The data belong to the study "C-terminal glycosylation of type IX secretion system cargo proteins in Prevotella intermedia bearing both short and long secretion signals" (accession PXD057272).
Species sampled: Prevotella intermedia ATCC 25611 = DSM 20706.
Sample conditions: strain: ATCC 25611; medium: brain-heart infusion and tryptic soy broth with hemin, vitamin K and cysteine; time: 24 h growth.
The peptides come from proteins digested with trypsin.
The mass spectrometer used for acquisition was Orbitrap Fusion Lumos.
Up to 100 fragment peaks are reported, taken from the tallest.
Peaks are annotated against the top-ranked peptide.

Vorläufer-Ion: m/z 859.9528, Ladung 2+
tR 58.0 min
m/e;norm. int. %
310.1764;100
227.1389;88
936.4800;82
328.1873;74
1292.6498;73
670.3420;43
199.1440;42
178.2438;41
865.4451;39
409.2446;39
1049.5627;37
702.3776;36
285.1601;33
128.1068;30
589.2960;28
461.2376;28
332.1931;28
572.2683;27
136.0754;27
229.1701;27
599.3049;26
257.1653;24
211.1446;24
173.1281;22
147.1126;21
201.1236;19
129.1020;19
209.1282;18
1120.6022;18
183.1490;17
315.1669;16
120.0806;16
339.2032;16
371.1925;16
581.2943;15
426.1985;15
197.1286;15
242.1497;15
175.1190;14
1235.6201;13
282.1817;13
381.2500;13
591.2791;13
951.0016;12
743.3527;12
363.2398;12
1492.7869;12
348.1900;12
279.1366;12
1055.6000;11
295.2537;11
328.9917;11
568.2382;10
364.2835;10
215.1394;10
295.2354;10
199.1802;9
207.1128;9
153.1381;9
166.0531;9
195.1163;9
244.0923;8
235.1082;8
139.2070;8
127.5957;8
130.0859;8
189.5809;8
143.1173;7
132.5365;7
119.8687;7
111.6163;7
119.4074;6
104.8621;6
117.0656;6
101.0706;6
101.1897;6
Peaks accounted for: y_1 +K (147.11); y_3 +NA (332.19); y_4 +E (461.24); y_5 +Q (589.30); y_6 +I (702.38); y_7 +Y (865.45); y_8 +A (936.48); y_9 +I (1049.56); y_10 +A (1120.60); y_11 +D (1235.62); y_12 +G (1292.65); b_2 +[Acetyl]-IA (227.14); b_3 +T (328.19); b_6 +VGD (599.30); b_7 +A (670.34); y_1-H2O (129.10); y_1-NH3 (130.09); y_2-NH3 (201.12); y_3-NH3 (315.17); y_5-NH3 (572.27); b_2-H2O (209.13); b_3-H2O (310.18); b_4-H2O (409.24); b_6-H2O (581.29); a_1 (128.11); a_2 (199.14); internal AY-CO (207.11); internal AY (235.11); internal IQ (242.15); internal EN (244.09); internal IAY (348.19); internal IQE (371.19); imm Q (101.07); imm Y (136.08)
Proposed peptide: [Acetyl]-IATVGDAIAYIQENAK
P(correct): 0.85
Elemental formula: C76H123N19O26
Error: +1.4 ppm
Matched intensity: 66%
Source protein: Acyl carrier protein (acpP, A0A0H5AYS5)
Position in protein: 63-78
Precursor neutral mass: 1717.891 Da
Residues whose order the peaks leave open: I1-A2, N14-A15